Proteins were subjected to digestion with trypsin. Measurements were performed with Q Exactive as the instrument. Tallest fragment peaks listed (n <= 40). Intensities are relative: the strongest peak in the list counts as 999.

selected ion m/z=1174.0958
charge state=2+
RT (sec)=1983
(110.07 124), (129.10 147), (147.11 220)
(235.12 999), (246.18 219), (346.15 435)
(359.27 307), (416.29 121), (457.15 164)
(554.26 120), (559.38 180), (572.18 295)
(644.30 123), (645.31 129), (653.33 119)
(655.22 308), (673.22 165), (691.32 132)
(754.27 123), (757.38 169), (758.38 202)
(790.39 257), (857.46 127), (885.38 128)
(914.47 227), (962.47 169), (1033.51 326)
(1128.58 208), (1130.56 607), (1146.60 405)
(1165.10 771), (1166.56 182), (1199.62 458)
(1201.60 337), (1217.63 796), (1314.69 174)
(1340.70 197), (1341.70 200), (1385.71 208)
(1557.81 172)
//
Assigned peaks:
  147.11 y1
  246.18 y2
  359.27 y3
  559.38 y5
  1130.56 y10
  1201.60 y11
  1385.71 y13
  1557.81 y15
  235.12 b2
  691.32 b6
  790.39 b7
  962.47 b9
  1033.51 b10
  1146.60 b11
  1217.63 b12
  1314.69 b13
  129.10 y1-H2O
  346.15 b3-H2O
  1128.58 b11-H2O
  1199.62 b12-H2O
  1165.10 prec-H2O^2
  554.26 internal-PEQQA
  572.18 internal-PDEDD
  653.33 internal-PEQQAV
  110.07 immonium H
Proposed peptide: HPEQQAVTAALAPDEDDTVLVK
ID confidence: 99%
Modified residues: none | Theoretical neutral mass: 2346.1703 Da | Error: +2.9 ppm | Intensity explained: 76% | Backbone bonds with an ion: 12 of 21 | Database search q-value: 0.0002